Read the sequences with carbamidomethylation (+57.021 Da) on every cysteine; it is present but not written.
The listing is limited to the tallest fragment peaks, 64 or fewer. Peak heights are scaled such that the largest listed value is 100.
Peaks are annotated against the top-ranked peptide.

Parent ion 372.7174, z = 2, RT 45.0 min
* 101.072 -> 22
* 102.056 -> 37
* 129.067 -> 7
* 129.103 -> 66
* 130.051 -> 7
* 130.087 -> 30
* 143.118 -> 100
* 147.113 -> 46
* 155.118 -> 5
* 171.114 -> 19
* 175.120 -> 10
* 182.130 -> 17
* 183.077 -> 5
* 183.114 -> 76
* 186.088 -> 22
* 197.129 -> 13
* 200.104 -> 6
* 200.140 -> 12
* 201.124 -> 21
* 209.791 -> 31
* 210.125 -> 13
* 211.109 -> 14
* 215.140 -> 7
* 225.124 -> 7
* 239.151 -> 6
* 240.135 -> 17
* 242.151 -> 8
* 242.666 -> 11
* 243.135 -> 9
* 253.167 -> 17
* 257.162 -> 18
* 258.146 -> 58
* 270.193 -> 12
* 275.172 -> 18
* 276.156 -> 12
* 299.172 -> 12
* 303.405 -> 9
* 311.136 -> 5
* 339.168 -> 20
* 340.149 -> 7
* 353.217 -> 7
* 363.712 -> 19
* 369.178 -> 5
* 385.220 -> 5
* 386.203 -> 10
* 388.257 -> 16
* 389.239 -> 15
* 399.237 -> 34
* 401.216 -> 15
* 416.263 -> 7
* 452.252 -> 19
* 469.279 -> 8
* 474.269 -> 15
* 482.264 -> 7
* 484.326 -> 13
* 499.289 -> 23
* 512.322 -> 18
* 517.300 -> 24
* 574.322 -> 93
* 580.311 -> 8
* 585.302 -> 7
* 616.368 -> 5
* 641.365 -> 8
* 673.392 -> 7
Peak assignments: y_1 +K = 147.113, y_2 +E = 276.156, y_3 +L = 389.239, y_4 +Q = 517.300, y_5 +G = 574.322, y_6 +V = 673.392, b_2 +AV = 171.114, b_5 +GQL = 469.279, y_1-H2O = 129.103, y_1-NH3 = 130.087, y_2-H2O = 258.146, y_4-H2O = 499.289, b_3-H2O = 210.125, b_4-NH3 = 339.168, b_5-NH3 = 452.252, b_6-H2O = 580.311, a_2 = 143.118, a_3 = 200.140, prec-H2O 2+ = 363.712, internal GQ = 186.088, internal LE-CO = 215.140, internal LE-H2O = 225.124, internal QL = 242.151, internal LE = 243.135, internal GQL = 299.172, imm. Q = 101.072, imm. E = 102.056
Best match: AVGQLEK (prob. 99%)
PTMs: none
Formula: C32H57N9O11
Error: +3.3 ppm
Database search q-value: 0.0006
Observed mass: 743.420 Da
Order taken from the database: none

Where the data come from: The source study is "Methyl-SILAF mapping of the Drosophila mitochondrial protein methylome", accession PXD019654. Sample from Drosophila melanogaster. Digested with trypsin. Fragmentation was done with HCD.